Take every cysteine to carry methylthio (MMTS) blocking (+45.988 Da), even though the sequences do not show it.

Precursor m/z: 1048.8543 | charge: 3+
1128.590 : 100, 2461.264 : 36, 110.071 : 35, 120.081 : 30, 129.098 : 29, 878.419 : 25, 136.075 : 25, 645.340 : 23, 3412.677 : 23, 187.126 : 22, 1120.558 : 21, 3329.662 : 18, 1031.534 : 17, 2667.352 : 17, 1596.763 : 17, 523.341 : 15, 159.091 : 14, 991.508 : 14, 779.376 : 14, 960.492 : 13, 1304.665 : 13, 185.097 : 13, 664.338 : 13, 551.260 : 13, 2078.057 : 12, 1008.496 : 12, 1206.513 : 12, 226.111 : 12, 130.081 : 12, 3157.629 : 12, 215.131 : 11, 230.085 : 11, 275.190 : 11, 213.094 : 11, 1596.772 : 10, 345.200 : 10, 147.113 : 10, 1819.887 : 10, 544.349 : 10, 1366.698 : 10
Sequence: TTFDAFPDKVAIQLN(+0.98)DTHPAMAIPELMR at M+1 [0.85]; else another sequence or form [0.15]
Mods: deamidation on N15
Calculated mass: 3142.5467 Da
Backbone bonds with an ion: 8 of 27
Protein: Alpha-1,4 glucan phosphorylase (PYGM, A0AAD8CRJ0)
Neutral mass: 3143.541 Da (M+1 peak)
Stretches of unproven order: T1-A5, P7-L14, N15-D16, T17-H18, M21-I23, P24-R28
Fragment annotation:
1128.590 : 100 y10, 2461.264 : 36 y22, 110.071 : 35 H immonium, 120.081 : 30 F immonium, 129.098 : 29 ?, 878.419 : 25 ?, 136.075 : 25 ?, 645.340 : 23 y5, 3412.677 : 23 ?, 187.126 : 22 ?, 1120.558 : 21 ?, 3329.662 : 18 ?, 1031.534 : 17 y9, 2667.352 : 17 ?, 1596.763 : 17 y14, 523.341 : 15 ?, 159.091 : 14 ?, 991.508 : 14 ?, 779.376 : 14 ?, 960.492 : 13 y8, 1304.665 : 13 y23++, 185.097 : 13 ?, 664.338 : 13 ?, 551.260 : 13 ?, 2078.057 : 12 ?, 1008.496 : 12 b18++, 1206.513 : 12 ?, 226.111 : 12 ?, 130.081 : 12 ?, 3157.629 : 12 ?, 215.131 : 11 ?, 230.085 : 11 ?, 275.190 : 11 ?, 213.094 : 11 ?, 1596.772 : 10 ?, 345.200 : 10 ?, 147.113 : 10 ?, 1819.887 : 10 y16-H2O, 544.349 : 10 ?, 1366.698 : 10 y12

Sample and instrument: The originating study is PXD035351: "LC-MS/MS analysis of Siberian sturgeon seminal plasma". The sample was obtained from Acipenser baerii. The proteins underwent trypsin digestion. The instrument was Orbitrap Exploris 480.